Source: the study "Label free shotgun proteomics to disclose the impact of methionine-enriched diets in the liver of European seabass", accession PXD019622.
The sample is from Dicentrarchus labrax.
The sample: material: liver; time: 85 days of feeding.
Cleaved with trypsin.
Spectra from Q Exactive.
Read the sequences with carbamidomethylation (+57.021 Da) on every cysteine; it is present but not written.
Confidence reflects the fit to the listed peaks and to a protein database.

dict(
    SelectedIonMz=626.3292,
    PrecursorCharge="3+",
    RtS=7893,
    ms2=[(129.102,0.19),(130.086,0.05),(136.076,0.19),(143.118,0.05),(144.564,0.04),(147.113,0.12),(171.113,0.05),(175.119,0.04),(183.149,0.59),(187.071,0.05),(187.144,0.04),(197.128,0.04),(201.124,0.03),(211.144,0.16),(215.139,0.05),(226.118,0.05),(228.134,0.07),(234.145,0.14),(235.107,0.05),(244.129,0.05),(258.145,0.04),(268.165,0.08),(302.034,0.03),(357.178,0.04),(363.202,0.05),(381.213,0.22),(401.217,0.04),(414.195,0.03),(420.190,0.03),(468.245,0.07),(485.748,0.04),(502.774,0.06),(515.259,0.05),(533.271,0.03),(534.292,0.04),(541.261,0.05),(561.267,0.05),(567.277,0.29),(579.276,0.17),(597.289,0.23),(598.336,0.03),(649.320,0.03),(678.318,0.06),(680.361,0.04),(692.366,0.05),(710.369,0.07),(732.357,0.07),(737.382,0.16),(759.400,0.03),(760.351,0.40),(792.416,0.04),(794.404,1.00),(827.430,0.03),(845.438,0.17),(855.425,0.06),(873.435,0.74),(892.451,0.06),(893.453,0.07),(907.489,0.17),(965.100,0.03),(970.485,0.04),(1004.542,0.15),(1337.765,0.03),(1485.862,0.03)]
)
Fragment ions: 129.102 = y1-H2O+, 130.086 = y1-NH3+, 136.076 = Y immonium, 143.118 = IG-CO internal, 147.113 = y1+, 171.113 = IG internal, 183.149 = LP-CO internal, 187.071 = GE internal, 197.128 = a2+, 211.144 = LP internal, 228.134 = IGG internal, 234.145 = y2+, 235.107 = FS internal, 244.129 = DK internal, 258.145 = KE internal, 268.165 = PIG internal, 357.178 = GLGE internal, 363.202 = y3-H2O+, 381.213 = y3+, 468.245 = b4+, 485.748 = b8++, 502.774 = y10++, 534.292 = KEYL internal, 567.277 = y5+, 579.276 = b5-H2O+, 597.289 = b5+, 680.361 = y6+, 732.357 = a6+, 737.382 = y7+, 760.351 = b6+, 794.404 = y8+, 845.438 = a7+, 855.425 = b7-H2O+, 873.435 = b7+, 907.489 = y9+, 970.485 = b8+, 1004.542 = y10+
Interpretation: (pyro)-QLDKEYLPIGGLGEFSK (0.99)
Modifications: cyclisation to pyroglutamate on the N-terminus
Molecular formula: C87H133N19O27
Theoretical neutral mass: 1875.9618 Da
Precursor error: +2.1 ppm
Cleavages seen: 12 of 16
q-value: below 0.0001
Protein's organism: Dicentrarchus labrax
Order taken from the database: Q1-K4, G13-E14
Looks chimeric with: ITISPLQDLTLYNPER, 3+, precursor 625.01. Ions: 175.119 = y1+, 215.139 = b2+, 401.217 = y3+, 515.259 = y4+, 678.318 = y5+, 892.451 = y7+